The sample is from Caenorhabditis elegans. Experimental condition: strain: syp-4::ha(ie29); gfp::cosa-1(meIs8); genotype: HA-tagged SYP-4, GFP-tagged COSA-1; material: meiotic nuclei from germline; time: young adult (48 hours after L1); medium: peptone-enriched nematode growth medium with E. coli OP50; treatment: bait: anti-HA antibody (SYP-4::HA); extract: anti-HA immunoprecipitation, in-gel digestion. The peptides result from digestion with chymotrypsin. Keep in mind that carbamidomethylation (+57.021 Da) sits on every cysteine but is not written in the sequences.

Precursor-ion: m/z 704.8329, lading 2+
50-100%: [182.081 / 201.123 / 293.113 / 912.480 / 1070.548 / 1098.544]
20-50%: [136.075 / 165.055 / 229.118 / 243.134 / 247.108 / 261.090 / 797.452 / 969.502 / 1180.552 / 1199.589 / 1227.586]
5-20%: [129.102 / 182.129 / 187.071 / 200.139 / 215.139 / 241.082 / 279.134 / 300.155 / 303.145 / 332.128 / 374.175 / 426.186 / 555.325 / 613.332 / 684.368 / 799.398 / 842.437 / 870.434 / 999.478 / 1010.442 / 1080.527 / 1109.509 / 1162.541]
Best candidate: DLAVRLEDGEEY
Assignment confidence: near certain
Calculated mass: 1407.6518 Da
Mass error: -0.4 ppm
Explained intensity: 76%
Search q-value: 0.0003
Organism: Caenorhabditis elegans
Observed mass: 1407.651 Da
Order not shown by the fragments: D1-L2, L6-E7
Assignments:
136.075,imm Y
182.081,y1
187.071,int GE
201.123,a2
215.139,int LE-CO
229.118,b2
243.134,int LE
293.113,y2-H2O
300.155,b3
555.325,b5
797.452,b7
912.480,b8
969.502,b9
1010.442,y8
1070.548,a10
1080.527,b10-H2O
1098.544,b10
1109.509,y9
1162.541,y10-H2O
1180.552,y10
1199.589,a11
1227.586,b11